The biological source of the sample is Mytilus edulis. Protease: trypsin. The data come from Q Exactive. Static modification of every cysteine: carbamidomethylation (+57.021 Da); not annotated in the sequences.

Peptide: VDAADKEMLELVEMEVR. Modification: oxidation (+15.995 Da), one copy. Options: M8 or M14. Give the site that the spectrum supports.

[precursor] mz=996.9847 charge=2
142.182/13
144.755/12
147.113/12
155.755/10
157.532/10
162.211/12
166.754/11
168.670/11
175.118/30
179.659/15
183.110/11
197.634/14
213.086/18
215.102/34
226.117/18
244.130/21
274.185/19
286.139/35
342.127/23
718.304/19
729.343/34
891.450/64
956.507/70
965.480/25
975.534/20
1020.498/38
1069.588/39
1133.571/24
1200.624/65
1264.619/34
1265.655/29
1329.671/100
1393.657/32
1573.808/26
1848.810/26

Compatible with y7 at 891.450, y8 at 1020.498 and y9 at 1133.571: M14. Not compatible: M8. VDAADKEMLELVEM(+15.99)EVR, modified at M14.

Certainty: near certain
Fragment annotation: 1329.671 -> y11-CH4SO; 1200.624 -> y10-CH4SO; 891.450 -> y7; 1069.588 -> y9-CH4SO; 1020.498 -> y8; 286.139 -> b3; 729.343 -> b7; 215.102 -> b2; 1264.619 -> y10; 1393.657 -> y11; 175.118 -> y1; 1133.571 -> y9; 274.185 -> y2